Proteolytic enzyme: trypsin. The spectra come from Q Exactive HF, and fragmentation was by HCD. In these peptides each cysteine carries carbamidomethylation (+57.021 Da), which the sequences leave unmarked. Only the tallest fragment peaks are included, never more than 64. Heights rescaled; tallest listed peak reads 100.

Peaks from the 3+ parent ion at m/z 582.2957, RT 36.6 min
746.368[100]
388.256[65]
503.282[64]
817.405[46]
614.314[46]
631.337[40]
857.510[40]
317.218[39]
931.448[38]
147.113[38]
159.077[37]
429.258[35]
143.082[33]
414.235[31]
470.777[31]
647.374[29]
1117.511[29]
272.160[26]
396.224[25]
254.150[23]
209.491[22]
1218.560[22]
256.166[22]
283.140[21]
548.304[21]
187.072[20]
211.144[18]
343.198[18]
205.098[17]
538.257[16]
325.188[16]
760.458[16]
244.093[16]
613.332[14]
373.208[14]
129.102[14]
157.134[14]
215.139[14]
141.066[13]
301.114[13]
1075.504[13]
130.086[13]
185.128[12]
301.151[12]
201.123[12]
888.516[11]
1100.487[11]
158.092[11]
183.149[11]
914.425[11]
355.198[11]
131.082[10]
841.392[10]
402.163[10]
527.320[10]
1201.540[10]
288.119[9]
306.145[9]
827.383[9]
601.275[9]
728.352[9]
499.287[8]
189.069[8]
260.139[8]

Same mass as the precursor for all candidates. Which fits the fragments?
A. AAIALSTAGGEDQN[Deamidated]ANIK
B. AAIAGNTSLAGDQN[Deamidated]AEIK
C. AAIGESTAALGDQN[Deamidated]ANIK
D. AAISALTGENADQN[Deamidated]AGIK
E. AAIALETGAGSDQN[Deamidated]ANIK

D, i.e. AAISALTGENADQN[Deamidated]AGIK.

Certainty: 0.99
Peak labels: y1-H2O = 129.102; y1-NH3 = 130.086; internal-SA-CO = 131.082; internal-SA-H2O = 141.066; b2 = 143.082; y1 = 147.113; internal-AI-CO = 157.134; internal-SA = 159.077; internal-AI = 185.128; internal-GE = 187.072; internal-IS = 201.123; internal-LT = 215.139; internal-EN = 244.093; internal-AIS-H2O = 254.150; b3 = 256.166; internal-AIS = 272.160; internal-TGE = 288.119; internal-GEN = 301.114; y3 = 317.218; b4-H2O = 325.188; b4 = 343.198; internal-SALT = 373.208; y4 = 388.256; b5-H2O = 396.224; internal-TGEN = 402.163; b5 = 414.235; y5 = 503.282; b6 = 527.320; y12-NH3++ = 601.275; y6-NH3 = 614.314; y6 = 631.337; y7-H2O = 728.352; y7 = 746.368; y8 = 817.405; y9-NH3 = 914.425; y9 = 931.448; y11-NH3 = 1100.487; y11 = 1117.511; y12-NH3 = 1201.540; y12 = 1218.560